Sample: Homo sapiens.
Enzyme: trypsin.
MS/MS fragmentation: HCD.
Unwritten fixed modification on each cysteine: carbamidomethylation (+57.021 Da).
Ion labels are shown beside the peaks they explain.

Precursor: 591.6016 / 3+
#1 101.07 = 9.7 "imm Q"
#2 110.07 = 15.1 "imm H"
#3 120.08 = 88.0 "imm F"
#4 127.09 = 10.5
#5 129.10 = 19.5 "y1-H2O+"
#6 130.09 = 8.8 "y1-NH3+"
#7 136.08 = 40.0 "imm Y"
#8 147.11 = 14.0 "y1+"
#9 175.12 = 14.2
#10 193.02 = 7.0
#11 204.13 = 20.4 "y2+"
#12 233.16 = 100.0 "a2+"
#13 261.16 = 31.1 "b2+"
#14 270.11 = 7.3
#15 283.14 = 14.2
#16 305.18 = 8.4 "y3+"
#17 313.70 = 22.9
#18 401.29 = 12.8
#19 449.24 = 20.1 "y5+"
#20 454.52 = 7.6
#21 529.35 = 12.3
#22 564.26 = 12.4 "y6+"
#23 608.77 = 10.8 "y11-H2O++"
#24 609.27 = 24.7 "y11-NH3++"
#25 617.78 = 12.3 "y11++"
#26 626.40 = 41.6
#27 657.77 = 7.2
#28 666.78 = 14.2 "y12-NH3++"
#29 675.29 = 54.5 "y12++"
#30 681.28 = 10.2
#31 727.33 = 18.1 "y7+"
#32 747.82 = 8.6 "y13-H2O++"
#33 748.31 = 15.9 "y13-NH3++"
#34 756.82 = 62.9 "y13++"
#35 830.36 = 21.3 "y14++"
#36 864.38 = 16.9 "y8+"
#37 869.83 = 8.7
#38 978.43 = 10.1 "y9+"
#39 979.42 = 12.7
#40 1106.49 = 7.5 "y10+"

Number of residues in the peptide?
15 residues in total.

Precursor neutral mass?
First m/z − 1.00728, then × 3: 1771.783 Da.

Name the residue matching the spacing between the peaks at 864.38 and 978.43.
Between the peaks lies a gap of 114.05, matching asparagine (N), for which the residue mass is 114.04.

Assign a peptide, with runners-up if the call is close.
1. IFYN[Deamidated]QQNHYDGSTGK: 0.90
2. IFYNQ[Deamidated]QNHYDGSTGK: 0.05

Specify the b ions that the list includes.
b2.

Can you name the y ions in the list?
y1, y2, y3, y5, y6, y7, y8, y9, y10, y11, y12, y13 and y14.